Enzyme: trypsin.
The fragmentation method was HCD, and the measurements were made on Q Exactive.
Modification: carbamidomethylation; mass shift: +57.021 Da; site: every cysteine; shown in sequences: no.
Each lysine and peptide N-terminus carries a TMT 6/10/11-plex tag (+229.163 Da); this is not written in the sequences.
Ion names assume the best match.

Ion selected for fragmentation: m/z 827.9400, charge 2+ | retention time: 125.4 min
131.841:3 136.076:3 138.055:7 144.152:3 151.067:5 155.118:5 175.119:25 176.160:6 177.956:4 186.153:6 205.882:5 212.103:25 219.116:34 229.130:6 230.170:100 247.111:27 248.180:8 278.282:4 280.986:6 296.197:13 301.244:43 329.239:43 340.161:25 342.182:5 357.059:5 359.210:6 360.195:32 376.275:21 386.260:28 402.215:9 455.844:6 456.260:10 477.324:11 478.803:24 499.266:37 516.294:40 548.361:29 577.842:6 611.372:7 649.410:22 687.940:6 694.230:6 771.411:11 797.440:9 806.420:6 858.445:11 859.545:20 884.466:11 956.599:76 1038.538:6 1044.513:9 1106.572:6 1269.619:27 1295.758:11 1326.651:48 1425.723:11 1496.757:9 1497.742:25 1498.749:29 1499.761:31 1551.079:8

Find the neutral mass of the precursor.
The m/z less the proton mass (1.00728), all multiplied by 2, is 1653.865 Da.

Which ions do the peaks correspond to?
175.119 y1+ +R | 516.294 y4+ +PPF | 771.411 y7+ +PGT | 858.445 y8+ +S | 1044.513 y10+ +GE | 1269.619 y13+ +PGA | 1326.651 y14+ +G | 329.239 b1+ +V | 386.260 b2+ +G | 611.372 b5+ +PGA | 797.440 b7+ +GE | 884.466 b8+ +S | 1038.538 b10+ +PG | 402.215 y3-NH3+ | 499.266 y4-NH3+ | 301.244 a1+ | 212.103 internal GPG | 342.182 internal PPF | 230.170 whole tag

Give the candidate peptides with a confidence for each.
VGPGAGESPGTPPFR (confidence 0.99)